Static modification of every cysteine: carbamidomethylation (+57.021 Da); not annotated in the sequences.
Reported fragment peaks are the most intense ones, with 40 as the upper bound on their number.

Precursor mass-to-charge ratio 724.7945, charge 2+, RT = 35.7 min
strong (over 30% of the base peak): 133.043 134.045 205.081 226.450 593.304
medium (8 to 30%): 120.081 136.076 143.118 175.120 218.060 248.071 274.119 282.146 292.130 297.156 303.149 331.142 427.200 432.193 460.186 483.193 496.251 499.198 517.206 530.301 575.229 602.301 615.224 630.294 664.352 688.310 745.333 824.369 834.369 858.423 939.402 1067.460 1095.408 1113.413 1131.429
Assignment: FGSYCPTTCGIAD
ID confidence: 90%
Competing matches: n/a
Modified residues: only the fixed ones; Monoisotopic mass: 1447.5748 Da; Intensity explained: 48%; Bonds covered: 5 of 12; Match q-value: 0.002; Protein: Fibrinogen gamma chain (FGG, P02679); Protein positions: 41-53; Precursor neutral mass: 1447.574 Da; Termini: one end was not made by the enzyme; Order not shown by the fragments: F1-S3, Y4-C5, P6-G10
Ions assigned: F immonium (120.081) | C(cam) immonium (133.043) | y1 (134.045) | Y immonium (136.076) | y2 (205.081) | b3-H2O (274.119) | b3 (292.130) | internal CGI (331.142) | internal TCGI (432.193) | internal CPTT (460.186) | y5-H2O (517.206) | b5 (615.224) | internal PTTCGI (630.294) | y8 (834.369) | b10-H2O (1113.413) | b10 (1131.429)

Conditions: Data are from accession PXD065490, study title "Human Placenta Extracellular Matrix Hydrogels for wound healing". The sample derives from Homo sapiens. Recorded for this sample: material: decellularized placental extracellular matrix. Proteins were subjected to digestion with trypsin. The measurements were made on Orbitrap Exploris 480.